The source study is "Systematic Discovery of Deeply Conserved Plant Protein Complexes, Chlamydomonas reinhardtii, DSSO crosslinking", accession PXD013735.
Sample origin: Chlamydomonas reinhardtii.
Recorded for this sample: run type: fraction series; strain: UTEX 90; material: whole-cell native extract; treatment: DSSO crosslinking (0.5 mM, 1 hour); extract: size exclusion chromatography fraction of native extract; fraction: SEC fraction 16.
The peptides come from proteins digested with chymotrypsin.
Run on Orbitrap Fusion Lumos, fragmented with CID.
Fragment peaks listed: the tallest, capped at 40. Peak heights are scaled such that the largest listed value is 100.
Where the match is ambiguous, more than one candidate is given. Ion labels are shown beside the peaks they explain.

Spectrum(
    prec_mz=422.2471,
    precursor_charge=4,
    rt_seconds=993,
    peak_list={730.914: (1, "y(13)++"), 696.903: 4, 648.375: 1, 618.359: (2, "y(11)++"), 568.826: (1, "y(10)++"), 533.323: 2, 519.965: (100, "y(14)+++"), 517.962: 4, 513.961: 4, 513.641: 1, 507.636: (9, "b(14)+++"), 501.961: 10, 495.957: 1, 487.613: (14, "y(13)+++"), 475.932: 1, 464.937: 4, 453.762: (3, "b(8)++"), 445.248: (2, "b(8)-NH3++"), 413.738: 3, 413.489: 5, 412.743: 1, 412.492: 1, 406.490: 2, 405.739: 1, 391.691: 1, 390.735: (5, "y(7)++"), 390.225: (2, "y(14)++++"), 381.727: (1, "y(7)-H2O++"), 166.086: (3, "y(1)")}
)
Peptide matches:
1) KPPQVAREGTKKTVF	good, 90%
PTMs: none; Formula: C76H128N22O21; Mass error: -1.9 ppm; Cleavages seen: 6 of 14; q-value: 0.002; Taxon: Chlamydomonas reinhardtii